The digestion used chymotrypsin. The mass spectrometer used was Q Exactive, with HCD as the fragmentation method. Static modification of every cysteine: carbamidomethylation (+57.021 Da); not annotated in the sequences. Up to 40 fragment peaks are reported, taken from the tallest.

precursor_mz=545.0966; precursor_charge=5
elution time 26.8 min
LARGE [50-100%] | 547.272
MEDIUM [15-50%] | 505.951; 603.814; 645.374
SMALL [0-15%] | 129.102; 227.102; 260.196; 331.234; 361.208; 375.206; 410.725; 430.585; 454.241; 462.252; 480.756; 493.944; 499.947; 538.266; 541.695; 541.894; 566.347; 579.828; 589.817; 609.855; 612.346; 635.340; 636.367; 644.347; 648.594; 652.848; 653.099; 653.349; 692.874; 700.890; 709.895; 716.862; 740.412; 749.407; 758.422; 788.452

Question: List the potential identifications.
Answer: ALERAAHASADLPEASSKKAEKEAKL
Probability: 99%

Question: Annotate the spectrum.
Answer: 260.20 y2 +KL, 331.23 y3 +A, 788.45 y7, 609.86 y11²⁺, 645.37 y12²⁺ +A, 430.59 y12³⁺, 709.90 y13²⁺ +E, 758.42 y14²⁺ +P, 505.95 y14³⁺, 612.35 b6, 749.41 b7 +H, 375.21 b7²⁺, 410.73 b8²⁺ +A, 454.24 b9²⁺ +S, 547.27 b11²⁺ +AD, 603.81 b12²⁺ +L, 716.86 b14²⁺ +PE, 636.37 y12-H2O²⁺, 700.89 y13-H2O²⁺, 480.76 b10-H2O²⁺, 538.27 b11-H2O²⁺, 541.70 prec-NH3⁵⁺, 227.10 internal PE, 541.89 prec-NH3⁵⁺ iso1